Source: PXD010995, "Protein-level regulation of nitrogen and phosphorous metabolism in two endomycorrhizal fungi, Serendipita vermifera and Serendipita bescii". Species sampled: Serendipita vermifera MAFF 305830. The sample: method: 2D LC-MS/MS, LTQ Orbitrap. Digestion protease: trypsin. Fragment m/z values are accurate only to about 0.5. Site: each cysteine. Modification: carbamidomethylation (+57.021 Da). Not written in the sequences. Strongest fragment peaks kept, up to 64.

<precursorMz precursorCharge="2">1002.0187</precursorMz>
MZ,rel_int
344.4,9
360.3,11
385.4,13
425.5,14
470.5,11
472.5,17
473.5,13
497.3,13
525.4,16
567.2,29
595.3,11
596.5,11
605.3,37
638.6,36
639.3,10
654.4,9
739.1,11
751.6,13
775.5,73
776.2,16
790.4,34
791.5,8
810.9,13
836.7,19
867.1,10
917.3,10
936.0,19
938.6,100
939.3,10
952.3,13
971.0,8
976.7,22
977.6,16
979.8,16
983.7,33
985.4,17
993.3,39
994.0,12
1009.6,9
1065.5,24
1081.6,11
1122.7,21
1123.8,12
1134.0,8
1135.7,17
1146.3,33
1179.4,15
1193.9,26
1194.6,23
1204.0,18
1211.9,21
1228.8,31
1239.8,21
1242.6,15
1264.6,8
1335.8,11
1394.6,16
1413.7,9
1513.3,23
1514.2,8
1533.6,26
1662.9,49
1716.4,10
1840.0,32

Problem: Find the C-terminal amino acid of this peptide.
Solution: Residue: lysine (K).

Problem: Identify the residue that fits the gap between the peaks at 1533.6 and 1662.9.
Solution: A residue mass of 129.0, that of glutamate (E), matches the observed gap of 129.3.

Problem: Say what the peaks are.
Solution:
b_4: 470.5
b_5: 567.2
y_5: 605.3
y_7: 775.5
y_8: 938.6
b_10-18: 976.7
b_10-18+i: 977.6
precursor-18^2: 993.3
y_9: 1009.6
b_11: 1065.5
y_10: 1122.7
y_10+i: 1123.8
b_12: 1228.8
y_12: 1264.6
y_13: 1335.8
y_15: 1533.6
y_16: 1662.9

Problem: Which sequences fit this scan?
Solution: IINEPTAAAIAYGLDQQSK - 0.90

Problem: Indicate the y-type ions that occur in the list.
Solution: y5, y7, y8, y9, y10, y12, y13, y15 and y16.

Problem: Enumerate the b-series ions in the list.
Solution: b4, b5, b11 and b12.

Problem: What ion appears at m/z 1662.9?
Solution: The ion observed at m/z 1662.9 is y_16. It represents the last 16 residues (EPTAAAIAYGLDQQSK), charge 1+.

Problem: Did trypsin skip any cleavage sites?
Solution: There are none.